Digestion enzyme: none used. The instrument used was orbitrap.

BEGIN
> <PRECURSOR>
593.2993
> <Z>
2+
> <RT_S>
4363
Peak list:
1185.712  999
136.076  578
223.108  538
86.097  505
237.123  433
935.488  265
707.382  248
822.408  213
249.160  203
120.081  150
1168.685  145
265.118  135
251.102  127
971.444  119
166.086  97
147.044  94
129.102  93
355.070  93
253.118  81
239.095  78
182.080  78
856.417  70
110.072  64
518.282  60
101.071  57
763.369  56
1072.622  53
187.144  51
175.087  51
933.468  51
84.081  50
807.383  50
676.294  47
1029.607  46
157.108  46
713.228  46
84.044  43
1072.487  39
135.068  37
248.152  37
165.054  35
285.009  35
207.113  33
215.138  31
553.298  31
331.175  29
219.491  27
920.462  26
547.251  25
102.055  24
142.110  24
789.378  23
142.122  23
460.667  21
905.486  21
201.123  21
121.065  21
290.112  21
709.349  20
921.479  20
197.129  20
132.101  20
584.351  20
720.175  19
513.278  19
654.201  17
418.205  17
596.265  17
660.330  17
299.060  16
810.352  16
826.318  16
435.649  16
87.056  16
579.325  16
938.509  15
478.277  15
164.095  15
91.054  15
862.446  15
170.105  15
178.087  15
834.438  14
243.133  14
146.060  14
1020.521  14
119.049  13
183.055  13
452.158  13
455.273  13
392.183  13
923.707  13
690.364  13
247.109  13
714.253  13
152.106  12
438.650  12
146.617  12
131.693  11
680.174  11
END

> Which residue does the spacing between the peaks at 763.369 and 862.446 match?
gap=99.077; residue=valine (V); residue mass=99.068

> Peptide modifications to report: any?
No, there is none to report.

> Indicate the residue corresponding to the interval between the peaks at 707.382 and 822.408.
Observed 115.026, residue mass 115.027, matched to aspartate (D).

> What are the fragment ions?
166.086 y1+ +F
253.118 y2+ +S
579.325 y5+ +RVA
707.382 y6+ +Q
822.408 y7+ +D
935.488 y8+ +L
251.102 b2+ +SY
763.369 b6+
862.446 b7+ +V
223.108 a2+
392.183 int(YLD)
455.273 int(QRVA)
513.278 int(LDQR)
84.044 imm. Q-NH3
86.097 imm. L/I
101.071 imm. Q
120.081 imm. F
136.076 imm. Y

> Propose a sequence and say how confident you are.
{"SYLDQRVASF": "99%"}

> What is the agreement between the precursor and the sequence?
The calculated m/z equals 593.2986; accordingly, the error equals +1.2 ppm.

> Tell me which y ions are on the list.
y1, y2, y5, y6, y7 and y8.

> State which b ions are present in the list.
b2, b6 and b7.